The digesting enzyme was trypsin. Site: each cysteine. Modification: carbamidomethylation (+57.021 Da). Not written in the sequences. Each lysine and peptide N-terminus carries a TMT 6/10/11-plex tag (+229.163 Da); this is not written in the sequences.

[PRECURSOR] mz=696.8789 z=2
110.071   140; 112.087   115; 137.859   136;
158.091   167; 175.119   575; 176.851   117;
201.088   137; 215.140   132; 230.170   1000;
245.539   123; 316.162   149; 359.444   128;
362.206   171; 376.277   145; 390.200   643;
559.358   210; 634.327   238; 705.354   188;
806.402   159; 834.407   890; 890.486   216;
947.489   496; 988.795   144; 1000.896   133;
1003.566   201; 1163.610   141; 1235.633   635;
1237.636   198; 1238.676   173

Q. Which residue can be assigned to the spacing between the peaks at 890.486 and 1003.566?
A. gap=113.080; residue=leucine or isoleucine (L/I); residue mass=113.084

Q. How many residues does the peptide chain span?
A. A total of 10 residues.

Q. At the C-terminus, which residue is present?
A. Arginine, R.

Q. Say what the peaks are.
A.
| m/z | ion |
|---|---|
| 175.119 | y1 +R |
| 559.358 | y5 |
| 890.486 | y8 +MAE |
| 1003.566 | y9 +I |
| 390.200 | b1 +C |
| 634.327 | b3 +IM |
| 705.354 | b4 +A |
| 834.407 | b5 +E |
| 947.489 | b6 +L |
| 158.091 | y1-NH3 |
| 316.162 | y3-NH3 |
| 362.206 | a1 |
| 201.088 | int(AE) |
| 215.140 | int(LT) |
| 112.087 | imm(R-NH3) |
| 230.170 | cleaved tag |

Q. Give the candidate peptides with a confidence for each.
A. CIMAELLTGR (0.99)